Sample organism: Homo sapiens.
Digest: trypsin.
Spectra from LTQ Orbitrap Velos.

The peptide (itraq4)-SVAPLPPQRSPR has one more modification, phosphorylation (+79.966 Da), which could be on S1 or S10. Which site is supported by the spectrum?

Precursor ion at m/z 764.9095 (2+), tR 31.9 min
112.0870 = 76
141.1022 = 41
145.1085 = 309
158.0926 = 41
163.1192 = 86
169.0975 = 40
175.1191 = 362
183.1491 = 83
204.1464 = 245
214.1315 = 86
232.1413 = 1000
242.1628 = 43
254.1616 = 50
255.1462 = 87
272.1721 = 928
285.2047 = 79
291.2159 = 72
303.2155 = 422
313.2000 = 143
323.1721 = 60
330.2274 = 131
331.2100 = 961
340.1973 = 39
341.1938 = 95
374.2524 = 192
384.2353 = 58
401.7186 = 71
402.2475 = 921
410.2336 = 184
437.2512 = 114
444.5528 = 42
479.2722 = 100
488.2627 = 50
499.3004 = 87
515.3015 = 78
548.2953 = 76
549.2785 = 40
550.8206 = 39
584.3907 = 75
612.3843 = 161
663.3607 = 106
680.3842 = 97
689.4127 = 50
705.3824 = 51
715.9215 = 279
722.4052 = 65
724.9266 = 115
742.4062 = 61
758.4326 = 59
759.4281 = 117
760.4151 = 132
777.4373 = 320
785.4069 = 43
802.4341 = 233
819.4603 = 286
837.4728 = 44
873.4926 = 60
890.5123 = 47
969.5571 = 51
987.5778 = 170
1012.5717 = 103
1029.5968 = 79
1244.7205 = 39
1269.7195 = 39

Supporting ion data: b1 at 232.1413, b2 at 331.2100 and b3 at 402.2475. Fit: S10, not S1. The modification is on S10: (itraq4)-SVAPLPPQRS(ph)PR.

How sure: firm
Marked peaks: b1 = 232.1413, b2 = 331.2100, y2 = 272.1721, b3 = 402.2475, a2 = 303.2155, y1 = 175.1191, tag ion = 145.1085, y7-H3PO4 = 819.4603, precursor-H3PO4++ = 715.9215, a1 = 204.1464, a3 = 374.2524, y7-H3PO4++ = 410.2336, b5 = 612.3843, b2-H2O = 313.2000, int PPQR = 479.2722, y3-H3PO4 = 341.1938, b4 = 499.3004, y2-NH3 = 255.1462, y9-H3PO4 = 1029.5968, y9-H3PO4++ = 515.3015, immonium R-NH3 = 112.0870, a5 = 584.3907, y6-H3PO4 = 722.4052, int PPQ = 323.1721, b3-H2O = 384.2353, y2-H2O = 254.1616, int PLPPQR = 689.4127, int AP-CO = 141.1022, y1-NH3 = 158.0926, int AP = 169.0975, y10-H3PO4++ = 550.8206